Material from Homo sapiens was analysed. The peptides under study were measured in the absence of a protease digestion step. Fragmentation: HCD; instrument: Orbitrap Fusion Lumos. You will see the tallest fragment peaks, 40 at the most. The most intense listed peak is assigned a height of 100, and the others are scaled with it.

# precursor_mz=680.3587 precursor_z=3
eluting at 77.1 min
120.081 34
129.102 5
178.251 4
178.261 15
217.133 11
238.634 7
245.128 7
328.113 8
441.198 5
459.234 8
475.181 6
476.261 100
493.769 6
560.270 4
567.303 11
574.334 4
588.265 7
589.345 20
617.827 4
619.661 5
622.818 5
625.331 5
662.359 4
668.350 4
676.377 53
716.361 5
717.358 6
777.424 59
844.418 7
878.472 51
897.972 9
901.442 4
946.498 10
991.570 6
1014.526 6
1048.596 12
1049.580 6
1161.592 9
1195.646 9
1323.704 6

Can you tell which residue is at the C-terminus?
Glycine (G)

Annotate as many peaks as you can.
476.261 y(4) | 238.634 y(4)²⁺ | 589.345 y(5) +I | 676.377 y(6) +S | 777.424 y(7) +T | 878.472 y(8) +T | 1195.646 y(11) +FGL | 1323.704 y(12) +Q | 662.359 y(12)²⁺ | 897.972 y(16)²⁺ | 946.498 y(17)²⁺ +P | 245.128 b(2) +FP | 475.181 b(4) +DD | 588.265 b(5) +L | 716.361 b(6) +K | 844.418 b(7) +Q | 1161.592 b(10) +FGL | 459.234 y(4)-NH3 | 622.818 b(11)-H2O²⁺ | 217.133 a(2) | 560.270 a(5) | 328.113 internal PDD | 441.198 internal PDDL | 120.081 F immonium

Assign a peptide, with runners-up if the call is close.
FPDDLKQFGLTTSIPFRG [firm]

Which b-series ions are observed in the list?
b2, b4, b5, b6, b7 and b10.

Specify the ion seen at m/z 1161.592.
The identity of the m/z 1161.592 peak is b(10): the first 10 residues (FPDDLKQFGL), charge 1+.